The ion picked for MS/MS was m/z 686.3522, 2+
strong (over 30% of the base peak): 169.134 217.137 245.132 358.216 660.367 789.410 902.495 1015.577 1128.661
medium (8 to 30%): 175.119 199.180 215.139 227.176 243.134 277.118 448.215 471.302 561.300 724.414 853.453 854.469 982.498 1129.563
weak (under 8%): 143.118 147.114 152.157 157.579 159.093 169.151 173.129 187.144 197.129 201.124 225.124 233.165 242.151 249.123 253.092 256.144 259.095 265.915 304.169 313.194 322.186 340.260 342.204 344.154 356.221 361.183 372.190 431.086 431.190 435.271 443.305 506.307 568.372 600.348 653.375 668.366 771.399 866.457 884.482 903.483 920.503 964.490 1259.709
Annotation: 215.139 = a2 | 853.453 = y7 | 243.134 = b2 | 175.119 = y1 | 982.498 = y8 | 724.414 = y6 | 1129.563 = y9 | 653.375 = y5 | 506.307 = y4 | 964.490 = y8-H2O | 225.124 = b2-H2O | 322.186 = y2 | 435.271 = y3 | 372.190 = b3-H2O
Top hit: ELFEEAFAIFR
Confidence: confident
Calculated mass: 1370.6871 Da; Error: +2.0 ppm; Intensity explained: 17%; Cleavages seen: 9 of 10; Measured neutral mass: 1370.690 Da; Cleavage: one end was not made by the enzyme; Order taken from the database: E1-L2

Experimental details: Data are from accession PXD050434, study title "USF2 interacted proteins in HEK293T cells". Organism(s): Homo sapiens. USF2 was identified as a repressor of lysosomal genes, and this study seeks its co-repressor complex. GFP-tagged USF2 was overexpressed in HEK293T cells and pulled down with GFP-Trap beads, and the co-purified proteins were identified by LC-MS/MS. Sample conditions: strain: HEK293T; material: cells; genotype: overexpression of GFP-USF2; treatment: GFP-Trap pull-down (bait GFP-USF2); extract: GFP-Trap eluate. Enzymatic digestion was performed using trypsin. Spectra were acquired by HCD fragmentation; the instrument was Orbitrap Exploris 240.